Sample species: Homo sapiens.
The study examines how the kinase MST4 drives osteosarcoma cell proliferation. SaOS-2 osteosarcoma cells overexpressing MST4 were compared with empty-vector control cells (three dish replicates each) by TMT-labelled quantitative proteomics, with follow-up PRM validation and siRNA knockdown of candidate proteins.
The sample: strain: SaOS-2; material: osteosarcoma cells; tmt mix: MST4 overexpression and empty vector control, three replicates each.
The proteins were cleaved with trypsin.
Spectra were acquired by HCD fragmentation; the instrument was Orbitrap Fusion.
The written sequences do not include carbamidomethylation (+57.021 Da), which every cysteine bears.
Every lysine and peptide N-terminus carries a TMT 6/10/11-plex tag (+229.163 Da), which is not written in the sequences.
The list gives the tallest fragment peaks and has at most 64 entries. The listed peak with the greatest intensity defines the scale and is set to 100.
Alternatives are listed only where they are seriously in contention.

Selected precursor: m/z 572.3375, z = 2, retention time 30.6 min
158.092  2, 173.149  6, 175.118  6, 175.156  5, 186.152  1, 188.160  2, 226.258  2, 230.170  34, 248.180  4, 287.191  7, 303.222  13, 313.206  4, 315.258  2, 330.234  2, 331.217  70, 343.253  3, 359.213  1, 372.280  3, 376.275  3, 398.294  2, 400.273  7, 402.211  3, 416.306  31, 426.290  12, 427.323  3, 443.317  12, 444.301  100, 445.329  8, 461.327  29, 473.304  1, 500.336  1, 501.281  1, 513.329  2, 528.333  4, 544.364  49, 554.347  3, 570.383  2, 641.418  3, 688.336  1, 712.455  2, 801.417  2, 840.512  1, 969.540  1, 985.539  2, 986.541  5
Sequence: LLNAAQER
Reliability: 0.90
Other contenders: none in contention
Formula: C46[13C]4H87N14[15N]O15
Explained intensity: 13%
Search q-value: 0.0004
Source protein: DNA repair protein XRCC4 (XRCC4, Q13426)
Organism: Homo sapiens
Assignments:
158.092: y1-NH3
175.118: y1
230.170: tag ion
315.258: a1
343.253: b1
570.383: b3
641.418: b4
688.336: y6
712.455: b5
801.417: y7
840.512: b6